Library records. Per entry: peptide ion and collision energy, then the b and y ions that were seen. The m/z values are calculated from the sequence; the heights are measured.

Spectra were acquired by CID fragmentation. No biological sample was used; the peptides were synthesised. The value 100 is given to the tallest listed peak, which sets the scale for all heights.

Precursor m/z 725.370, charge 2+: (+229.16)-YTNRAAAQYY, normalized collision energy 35
[345.145,11] y2; [393.234,11] b1; [418.235,2] b5++; [453.753,8] b6++; [473.203,2] y3; [489.272,9] b7++
[494.281,4] b2; [529.257,1] y9++; [544.240,11] y4; [553.301,100] b8++; [608.324,5] b3; [634.833,80] b9++
[686.314,3] y6; [764.425,6] b4; [835.462,3] b5; [842.416,4] y7; [906.500,7] b6; [956.458,5] y8
[977.537,11] b7; [1057.506,20] y9; [1105.595,18] b8; [1268.658,2] b9

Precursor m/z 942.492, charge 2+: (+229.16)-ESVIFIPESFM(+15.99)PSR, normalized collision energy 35
[359.213,15] b1; [446.245,16] b2; [506.239,1] y4; [545.313,41] b3; [653.308,2] y5; [658.397,44] b4
[740.340,17] y6; [805.466,59] b5; [869.382,3] y7; [918.550,100] b6; [966.435,60] y8; [1015.603,12] b7
[1079.519,18] y9; [1144.645,17] b8; [1226.587,30] y10; [1231.677,3] b9; [1339.672,18] y11; [1378.746,1] b10
[1438.740,5] y12; [1525.781,13] b11; [1709.866,1] b13

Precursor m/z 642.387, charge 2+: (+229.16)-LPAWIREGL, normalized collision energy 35
[343.254,26] b1; [471.264,1] y8++; [474.267,1] y4; [483.808,8] b6++; [511.344,4] b3; [548.329,4] b7++
[576.840,4] b8++; [587.351,3] y5; [697.423,8] b4; [773.430,3] y6; [810.508,7] b5; [844.468,2] y7
[941.520,100] y8